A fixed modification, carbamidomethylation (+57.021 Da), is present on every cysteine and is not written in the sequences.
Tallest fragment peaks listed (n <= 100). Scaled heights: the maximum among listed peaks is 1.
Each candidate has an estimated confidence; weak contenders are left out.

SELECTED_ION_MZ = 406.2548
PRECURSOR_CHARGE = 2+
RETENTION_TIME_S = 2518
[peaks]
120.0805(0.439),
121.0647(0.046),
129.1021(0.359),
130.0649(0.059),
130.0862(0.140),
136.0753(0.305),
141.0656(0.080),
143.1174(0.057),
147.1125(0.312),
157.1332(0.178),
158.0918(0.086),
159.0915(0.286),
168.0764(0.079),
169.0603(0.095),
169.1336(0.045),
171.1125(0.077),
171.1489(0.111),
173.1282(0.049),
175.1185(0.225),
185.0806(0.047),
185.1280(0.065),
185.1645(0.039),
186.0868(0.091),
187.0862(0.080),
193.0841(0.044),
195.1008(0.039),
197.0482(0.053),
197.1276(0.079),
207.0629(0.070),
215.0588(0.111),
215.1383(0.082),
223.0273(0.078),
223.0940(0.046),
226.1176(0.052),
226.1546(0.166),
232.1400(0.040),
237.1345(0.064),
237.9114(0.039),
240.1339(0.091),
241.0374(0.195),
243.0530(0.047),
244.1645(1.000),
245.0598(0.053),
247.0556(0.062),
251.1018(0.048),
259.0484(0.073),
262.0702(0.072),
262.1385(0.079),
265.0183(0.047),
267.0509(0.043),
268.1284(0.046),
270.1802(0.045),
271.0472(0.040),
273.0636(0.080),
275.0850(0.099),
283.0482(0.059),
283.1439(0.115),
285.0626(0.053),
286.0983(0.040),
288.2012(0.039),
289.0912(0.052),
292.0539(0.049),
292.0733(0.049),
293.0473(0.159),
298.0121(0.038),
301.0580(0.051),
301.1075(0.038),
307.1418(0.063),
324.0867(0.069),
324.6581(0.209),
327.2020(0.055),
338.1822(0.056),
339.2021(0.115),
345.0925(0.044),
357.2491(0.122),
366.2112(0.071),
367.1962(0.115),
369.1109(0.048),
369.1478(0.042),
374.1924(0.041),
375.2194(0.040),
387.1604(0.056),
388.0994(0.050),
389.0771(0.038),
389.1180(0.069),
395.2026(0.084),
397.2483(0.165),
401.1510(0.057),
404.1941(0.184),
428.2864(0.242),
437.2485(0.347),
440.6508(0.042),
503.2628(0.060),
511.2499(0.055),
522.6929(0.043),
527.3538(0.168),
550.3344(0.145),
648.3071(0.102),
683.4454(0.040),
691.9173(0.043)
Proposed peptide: QGVVALPK - 99%
Elemental formula: C37H66N10O10
Monoisotopic mass: 810.4963 Da
Error: -1.6 ppm
Bonds covered: 7 of 7
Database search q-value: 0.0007
Precursor neutral mass: 810.495 Da
Marked peaks: y_1-H2O (129.1021) | y_1-NH3 (130.0862) | y_1 (147.1125) | a_2 (158.0918) | b_2-H2O (168.0764) | b_2-NH3 (169.0603) | b_2 (186.0868) | y_2-H2O (226.1546) | y_2 (244.1645) | b_3-NH3 (268.1284) | int(VVA) (270.1802) | int(GVVA) (327.2020) | y_3 (357.2491) | b_4-H2O (366.2112) | b_4-NH3 (367.1962) | precursor-H2O 2+ (397.2483) | y_4 (428.2864) | b_5-H2O (437.2485) | y_5 (527.3538) | b_6-H2O (550.3344) | y_7 (683.4454)

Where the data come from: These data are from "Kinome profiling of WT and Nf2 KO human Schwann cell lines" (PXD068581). Organism(s): Homo sapiens. Proteolytic enzyme: trypsin. Acquisition details: instrument Q Exactive HF, fragmentation HCD.